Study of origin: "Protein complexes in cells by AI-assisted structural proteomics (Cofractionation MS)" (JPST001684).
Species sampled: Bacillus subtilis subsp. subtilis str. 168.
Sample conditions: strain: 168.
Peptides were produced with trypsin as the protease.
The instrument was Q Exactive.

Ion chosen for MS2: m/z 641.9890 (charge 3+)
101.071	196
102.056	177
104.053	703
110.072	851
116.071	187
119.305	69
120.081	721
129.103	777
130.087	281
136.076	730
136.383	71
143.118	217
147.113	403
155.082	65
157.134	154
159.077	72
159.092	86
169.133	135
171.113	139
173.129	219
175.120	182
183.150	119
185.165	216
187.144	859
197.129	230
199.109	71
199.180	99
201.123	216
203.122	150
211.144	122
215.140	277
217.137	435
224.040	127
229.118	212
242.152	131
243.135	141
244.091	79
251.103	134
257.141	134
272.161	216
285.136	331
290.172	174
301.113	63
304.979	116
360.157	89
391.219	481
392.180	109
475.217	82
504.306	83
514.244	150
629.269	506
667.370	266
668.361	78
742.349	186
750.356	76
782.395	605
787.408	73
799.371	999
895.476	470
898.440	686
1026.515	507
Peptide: HFTQDLGVMLDYLTE(me)K [90%]
PTMs: methylation on E15
Elemental formula: C87H134N20O27S
Explained intensity: 78%
Bond coverage: 13 of 15
Protein match: Uncharacterized protein YgxA (ygxA, Q04385)
Residues: 249-264
Measured neutral mass: 1922.945 Da
Marked peaks: 799.371 b7+, 187.144 int. LT-CO, 110.072 immonium H, 129.103 y1-H2O+, 136.076 immonium Y, 120.081 immonium F, 104.053 immonium M, 898.440 b8+, 782.395 y6+, 1026.515 y8+, 629.269 b5+, 391.219 y3+, 895.476 y7+, 147.113 y1+, 285.136 b2+, 130.087 y1-NH3+, 215.140 int. LT, 667.370 y5+, 197.129 int. LT-H2O, 143.118 int. LG-CO, 201.123 int. DL-CO, 272.161 y2-H2O+, 229.118 int. DL, 101.071 immonium Q, 742.349 b6+, 290.172 y2+, 514.244 b4+, 171.113 int. LG, 257.141 a2+, 392.180 int. LDY, 360.157 int. MLD, 504.306 y4+, 244.091 int. QD